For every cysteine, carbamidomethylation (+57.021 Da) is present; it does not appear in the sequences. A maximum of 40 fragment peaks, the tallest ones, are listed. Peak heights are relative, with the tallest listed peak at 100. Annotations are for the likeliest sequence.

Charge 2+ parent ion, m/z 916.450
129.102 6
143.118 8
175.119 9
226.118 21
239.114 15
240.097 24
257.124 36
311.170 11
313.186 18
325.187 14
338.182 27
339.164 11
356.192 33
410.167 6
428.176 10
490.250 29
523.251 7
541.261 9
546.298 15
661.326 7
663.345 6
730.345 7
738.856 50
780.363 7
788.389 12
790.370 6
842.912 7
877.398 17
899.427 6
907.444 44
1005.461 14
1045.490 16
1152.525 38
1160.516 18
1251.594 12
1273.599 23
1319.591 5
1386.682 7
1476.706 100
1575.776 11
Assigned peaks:
175.119  y1
546.298  y5
661.326  y6
790.370  y7
877.398  y8
1005.461  y9
1152.525  y10
1251.594  y11
1476.706  y13
738.856  y13++
1575.776  y14
788.389  y14++
257.124  b2
356.192  b3
730.345  y13-NH3++
239.114  b2-H2O
240.097  b2-NH3
338.182  b3-H2O
339.164  b3-NH3
663.345  b6-NH3
907.444  precursor-H2O++
226.118  int(PQ)
325.187  int(QVP)
Match: QQVPQVFQSEDSGNIR (prob. 99%)
Modifications: none; Share of listed intensity explained: 73%

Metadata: Conditions of this sample: organism: Synechococcus; treatment: cyanophage infection. Protein digestion was performed with trypsin. Mass spectrometer: Q Exactive. Fragmentation method: HCD.